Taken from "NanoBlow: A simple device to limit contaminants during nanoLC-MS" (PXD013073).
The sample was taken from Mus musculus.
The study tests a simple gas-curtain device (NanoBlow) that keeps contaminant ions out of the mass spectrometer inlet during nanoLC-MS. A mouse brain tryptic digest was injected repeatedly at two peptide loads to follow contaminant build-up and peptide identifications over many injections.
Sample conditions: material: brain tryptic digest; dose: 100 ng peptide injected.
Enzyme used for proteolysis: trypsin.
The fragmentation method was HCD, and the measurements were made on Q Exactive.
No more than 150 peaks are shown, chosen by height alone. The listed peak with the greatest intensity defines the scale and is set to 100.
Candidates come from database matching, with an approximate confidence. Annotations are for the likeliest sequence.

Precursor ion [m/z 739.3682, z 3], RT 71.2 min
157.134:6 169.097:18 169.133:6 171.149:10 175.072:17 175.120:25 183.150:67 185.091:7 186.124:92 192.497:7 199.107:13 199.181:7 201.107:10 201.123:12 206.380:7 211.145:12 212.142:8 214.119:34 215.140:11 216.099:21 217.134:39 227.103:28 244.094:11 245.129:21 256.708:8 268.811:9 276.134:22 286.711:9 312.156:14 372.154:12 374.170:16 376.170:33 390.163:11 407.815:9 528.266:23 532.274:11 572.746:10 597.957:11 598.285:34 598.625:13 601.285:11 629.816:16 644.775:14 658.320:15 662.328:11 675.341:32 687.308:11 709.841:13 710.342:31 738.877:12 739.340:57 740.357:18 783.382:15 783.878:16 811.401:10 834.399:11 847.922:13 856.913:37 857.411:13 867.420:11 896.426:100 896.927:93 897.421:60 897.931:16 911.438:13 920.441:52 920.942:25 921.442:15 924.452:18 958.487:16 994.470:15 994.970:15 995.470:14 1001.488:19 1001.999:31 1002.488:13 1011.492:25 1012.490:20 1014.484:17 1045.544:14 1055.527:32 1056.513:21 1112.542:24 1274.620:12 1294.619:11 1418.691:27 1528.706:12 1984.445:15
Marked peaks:
- 175.120: y1 +R
- 811.401: y6
- 958.487: y7 +F
- 1055.527: y8 +P
- 528.266: y8^2+
- 1418.691: y11 +PEH
- 709.841: y11^2+
- 783.382: y12^2+ +F
- 896.426: y14^2+ +PE
- 1001.488: y16^2+ +PL
- 214.119: b2 +NV
- 186.124: a2
- 374.170: int(PEF)
- 710.342: y11^2+ isotope
- 783.878: y12^2+ isotope
- 896.927: y14^2+ isotope
- 897.421: y14^2+ 2nd isotope
Ranked matches:
1) NVPLPEFPEHPFQEEHLR selected as M+1 (45%)
2) N[+0.9840]VPLPEFPEHPFQEEHLR (25%)
Either deamidation, or the instrument picked a heavier isotope.